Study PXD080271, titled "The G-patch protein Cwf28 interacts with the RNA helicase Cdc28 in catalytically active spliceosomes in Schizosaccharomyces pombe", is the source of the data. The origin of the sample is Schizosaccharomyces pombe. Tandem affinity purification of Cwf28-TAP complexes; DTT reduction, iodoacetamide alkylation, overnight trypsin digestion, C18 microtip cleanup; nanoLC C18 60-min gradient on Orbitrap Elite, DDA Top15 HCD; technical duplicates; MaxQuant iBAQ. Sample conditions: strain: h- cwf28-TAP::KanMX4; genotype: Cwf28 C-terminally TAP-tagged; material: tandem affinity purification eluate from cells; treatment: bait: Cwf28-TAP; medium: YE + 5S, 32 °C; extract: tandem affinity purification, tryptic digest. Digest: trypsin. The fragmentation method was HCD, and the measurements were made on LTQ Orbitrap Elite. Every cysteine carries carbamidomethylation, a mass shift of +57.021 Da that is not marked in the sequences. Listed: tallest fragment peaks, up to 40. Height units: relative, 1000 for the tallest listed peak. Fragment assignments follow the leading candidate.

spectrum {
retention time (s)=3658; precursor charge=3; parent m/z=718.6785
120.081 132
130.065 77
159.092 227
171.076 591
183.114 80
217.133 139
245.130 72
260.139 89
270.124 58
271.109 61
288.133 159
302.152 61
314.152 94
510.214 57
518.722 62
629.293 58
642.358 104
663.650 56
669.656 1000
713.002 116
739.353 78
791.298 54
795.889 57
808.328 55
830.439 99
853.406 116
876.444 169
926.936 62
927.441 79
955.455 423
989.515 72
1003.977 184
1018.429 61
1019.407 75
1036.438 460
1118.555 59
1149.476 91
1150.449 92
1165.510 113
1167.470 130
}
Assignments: 120.081 -> F immonium; 217.133 -> a2+; 245.130 -> b2+; 302.152 -> b3+; 669.656 -> y17+++; 713.002 -> prec-NH3+++; 739.353 -> y12++; 795.889 -> y13++; 853.406 -> y14++; 876.444 -> y7+; 926.936 -> y15++; 927.441 -> y15++ 13C; 955.455 -> y16++; 989.515 -> y8+; 1003.977 -> y17++; 1118.555 -> y9+; 1165.510 -> b10+
ID: FPGFDIETEELDDETLRK
Reliability: secure, 99%
Theoretical neutral mass: 2153.0164 Da
Bond coverage: 9 of 17
Measured neutral mass: 2153.014 Da
Residues whose order the peaks leave open: E7-E9, D12-K18